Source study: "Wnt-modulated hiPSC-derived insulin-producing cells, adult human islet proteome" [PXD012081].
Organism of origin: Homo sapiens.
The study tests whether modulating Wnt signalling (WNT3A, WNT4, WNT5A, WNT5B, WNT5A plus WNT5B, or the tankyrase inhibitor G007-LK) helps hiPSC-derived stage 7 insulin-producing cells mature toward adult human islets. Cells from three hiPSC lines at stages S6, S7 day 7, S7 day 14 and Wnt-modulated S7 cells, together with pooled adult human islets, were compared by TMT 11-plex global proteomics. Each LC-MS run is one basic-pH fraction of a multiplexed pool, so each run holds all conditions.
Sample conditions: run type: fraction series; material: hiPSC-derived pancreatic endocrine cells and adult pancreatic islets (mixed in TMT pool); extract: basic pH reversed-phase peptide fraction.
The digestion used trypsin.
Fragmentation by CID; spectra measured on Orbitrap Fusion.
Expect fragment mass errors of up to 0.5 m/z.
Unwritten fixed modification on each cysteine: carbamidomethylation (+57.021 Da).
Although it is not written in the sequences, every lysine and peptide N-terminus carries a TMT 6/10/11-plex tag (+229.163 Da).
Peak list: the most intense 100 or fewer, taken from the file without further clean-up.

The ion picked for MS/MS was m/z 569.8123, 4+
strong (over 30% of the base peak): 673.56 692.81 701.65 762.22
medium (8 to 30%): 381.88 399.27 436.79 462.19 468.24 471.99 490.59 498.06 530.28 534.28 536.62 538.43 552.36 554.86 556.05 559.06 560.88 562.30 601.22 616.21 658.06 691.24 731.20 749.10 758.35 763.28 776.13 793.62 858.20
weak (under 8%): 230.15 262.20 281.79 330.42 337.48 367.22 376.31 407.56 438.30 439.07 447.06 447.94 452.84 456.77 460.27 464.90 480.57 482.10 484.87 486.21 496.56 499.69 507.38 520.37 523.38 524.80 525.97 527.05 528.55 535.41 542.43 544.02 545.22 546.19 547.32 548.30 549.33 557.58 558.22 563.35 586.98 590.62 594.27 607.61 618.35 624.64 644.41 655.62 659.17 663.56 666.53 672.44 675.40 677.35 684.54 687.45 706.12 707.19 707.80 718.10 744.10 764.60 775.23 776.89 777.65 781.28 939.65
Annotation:
b8++ or b14+++ 701.65
b8-H2O++ or b8-NH3++ 692.81
y6+ 762.22
b7++ 658.06
b9++ 758.35
y5+ 691.24
b10++ 793.62
b11++ 858.20
b5++ 536.62
y4+ 562.30
b9-H2O++ 749.10
y6+ isotope 763.28
y3+ 399.27
b4++ 471.99
y6++ 381.88
y4+ isotope 563.35
y2+ 262.20
Plausible peptides:
1) KILEEENSLAEYHSR, 0.99
Modifications: only the fixed ones; Formula: C94[13C]8H164N24[15N]2O32; Theoretical neutral mass: 2275.2214 Da; Error: -0.6 ppm; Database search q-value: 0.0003; Protein match: Activating signal cointegrator 1 (TRIP4, Q15650); Position in protein: 334-348; Measured neutral mass: 2275.220 Da; Residues whose order the peaks leave open: K1-E4, E6-N7, S8-L9, S14-R15